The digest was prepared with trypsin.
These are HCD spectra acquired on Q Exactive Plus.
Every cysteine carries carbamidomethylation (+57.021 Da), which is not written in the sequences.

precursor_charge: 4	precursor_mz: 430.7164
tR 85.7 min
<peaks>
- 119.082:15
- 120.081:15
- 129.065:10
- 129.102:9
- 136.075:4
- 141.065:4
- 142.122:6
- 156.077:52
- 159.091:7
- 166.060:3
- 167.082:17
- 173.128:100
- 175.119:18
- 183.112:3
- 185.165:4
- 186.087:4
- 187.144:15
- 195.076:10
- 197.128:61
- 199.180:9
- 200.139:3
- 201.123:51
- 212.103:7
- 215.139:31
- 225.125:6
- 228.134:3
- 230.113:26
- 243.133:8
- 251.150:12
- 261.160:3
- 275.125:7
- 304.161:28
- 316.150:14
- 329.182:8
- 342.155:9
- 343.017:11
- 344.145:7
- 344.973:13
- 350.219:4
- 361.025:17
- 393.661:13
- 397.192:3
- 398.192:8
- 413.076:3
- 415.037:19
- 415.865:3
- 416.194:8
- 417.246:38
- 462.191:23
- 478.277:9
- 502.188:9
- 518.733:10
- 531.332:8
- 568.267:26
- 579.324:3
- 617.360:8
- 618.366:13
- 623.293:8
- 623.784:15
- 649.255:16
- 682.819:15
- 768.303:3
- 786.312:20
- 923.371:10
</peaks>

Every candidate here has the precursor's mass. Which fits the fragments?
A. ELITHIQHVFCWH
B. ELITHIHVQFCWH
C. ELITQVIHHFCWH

C, that is, ELITQVIHHFCWH.

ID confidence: 0.99
What each peak is: [(156.077, "y1"), (342.155, "y2"), (502.188, "y3"), (649.255, "y4"), (786.312, "y5"), (393.661, "y5²⁺"), (923.371, "y6"), (462.191, "y6²⁺"), (518.733, "y7²⁺"), (568.267, "y8²⁺"), (682.819, "y10²⁺"), (243.133, "b2"), (623.784, "y9-NH3²⁺"), (225.125, "b2-H2O"), (215.139, "a2"), (329.182, "TQV internal"), (350.219, "VIH internal"), (478.277, "QVIH internal"), (120.081, "imm. F"), (159.091, "imm. W")]